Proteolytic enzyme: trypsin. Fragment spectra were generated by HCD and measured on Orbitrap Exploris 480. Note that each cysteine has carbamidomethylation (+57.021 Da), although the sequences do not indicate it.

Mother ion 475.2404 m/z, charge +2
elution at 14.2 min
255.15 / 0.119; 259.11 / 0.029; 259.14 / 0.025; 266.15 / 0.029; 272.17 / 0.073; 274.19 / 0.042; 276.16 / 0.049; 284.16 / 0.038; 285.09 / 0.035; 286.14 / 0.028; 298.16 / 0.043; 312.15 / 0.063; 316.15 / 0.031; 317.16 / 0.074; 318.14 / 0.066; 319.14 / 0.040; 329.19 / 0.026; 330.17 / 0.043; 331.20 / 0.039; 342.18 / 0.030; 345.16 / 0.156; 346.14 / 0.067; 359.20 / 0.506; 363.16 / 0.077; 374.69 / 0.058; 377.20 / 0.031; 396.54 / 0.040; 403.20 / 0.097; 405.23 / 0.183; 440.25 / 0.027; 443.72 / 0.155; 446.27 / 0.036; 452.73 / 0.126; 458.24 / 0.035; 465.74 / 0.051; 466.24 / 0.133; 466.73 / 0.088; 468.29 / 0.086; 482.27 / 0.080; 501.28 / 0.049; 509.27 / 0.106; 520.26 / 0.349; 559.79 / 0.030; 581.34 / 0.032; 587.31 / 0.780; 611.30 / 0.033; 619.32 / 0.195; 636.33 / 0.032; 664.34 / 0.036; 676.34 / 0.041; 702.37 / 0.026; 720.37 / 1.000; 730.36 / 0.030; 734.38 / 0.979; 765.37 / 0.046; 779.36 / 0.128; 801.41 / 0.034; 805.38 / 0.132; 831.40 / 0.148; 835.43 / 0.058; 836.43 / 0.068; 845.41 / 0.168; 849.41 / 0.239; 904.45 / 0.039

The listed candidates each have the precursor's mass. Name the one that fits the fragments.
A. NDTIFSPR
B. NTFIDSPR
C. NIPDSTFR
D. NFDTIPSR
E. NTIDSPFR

NTFIDSPR (B).

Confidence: secure, 99%
Marked peaks: 272.17: y2; 359.20: y3; 587.31: y5; 734.38: y6; 835.43: y7; 363.16: b3; 255.15: y2-NH3; 342.18: y3-NH3; 345.16: b3-H2O; 346.14: b3-NH3; 458.24: b4-H2O; 466.24: prec-H2O^2+; 466.73: prec-NH3^2+; 316.15: int. IDS